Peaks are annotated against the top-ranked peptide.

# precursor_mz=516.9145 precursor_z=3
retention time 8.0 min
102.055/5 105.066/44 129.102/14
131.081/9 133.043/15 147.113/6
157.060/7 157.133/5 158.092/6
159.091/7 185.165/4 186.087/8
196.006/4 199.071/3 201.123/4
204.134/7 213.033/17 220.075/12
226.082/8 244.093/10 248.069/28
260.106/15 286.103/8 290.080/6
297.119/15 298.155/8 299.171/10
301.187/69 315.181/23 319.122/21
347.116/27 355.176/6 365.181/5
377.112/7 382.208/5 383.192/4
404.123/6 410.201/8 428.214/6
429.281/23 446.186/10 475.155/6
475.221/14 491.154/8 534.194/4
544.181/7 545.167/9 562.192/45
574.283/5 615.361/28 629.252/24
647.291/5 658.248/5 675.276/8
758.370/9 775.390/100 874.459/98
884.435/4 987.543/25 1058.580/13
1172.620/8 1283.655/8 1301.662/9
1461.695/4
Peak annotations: 147.11 [y(1)]; 204.13 [y(2)]; 301.19 [y(3)]; 429.28 [y(4)]; 615.36 [y(5)]; 775.39 [y(6)]; 874.46 [y(7)]; 987.54 [y(8)]; 1058.58 [y(9)]; 1172.62 [y(10)]; 1301.66 [y(11)]; 1461.70 [y(12)]; 248.07 [b(2)]; 377.11 [b(3)]; 491.15 [b(4)]; 562.19 [b(5)]; 675.28 [b(6)]; 129.10 [y(1)-H2O]; 758.37 [y(6)-NH3]; 1283.66 [y(11)-H2O]; 544.18 [b(5)-H2O]; 545.17 [b(5)-NH3]; 658.25 [b(6)-NH3]; 220.08 [a(2)]; 534.19 [a(5)]; 158.09 [int. NA-CO]; 186.09 [int. NA]; 226.08 [int. EN-H2O]; 244.09 [int. EN]; 260.11 [int. VC(+57.02)]; 290.08 [int. C(+57.02)E]; 299.17 [int. NAI]; 315.18 [int. WK]; 319.12 [int. C(+57.02)W-CO]; 347.12 [int. C(+57.02)W]; 404.12 [int. C(+57.02)EN]; 428.21 [int. ENAI]; 446.19 [int. VC(+57.02)W]; 574.28 [int. VC(+57.02)WK]; 102.06 [imm(E)]; 133.04 [imm(C(cam))]; 159.09 [imm(W)]
Assignment: SC(+57.02)ENAIVC(+57.02)WKPGK
Confidence in the match: 0.99
Elemental formula: C66H105N19O20S2; Calculated mass: 1547.7225 Da; Precursor mass error: -0.5 ppm; Bond coverage: 12 of 12; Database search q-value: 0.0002; Observed mass: 1547.722 Da; Order not fixed by the main ion series: none

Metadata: The proteins underwent trypsin digestion. The data come from Orbitrap Fusion Lumos.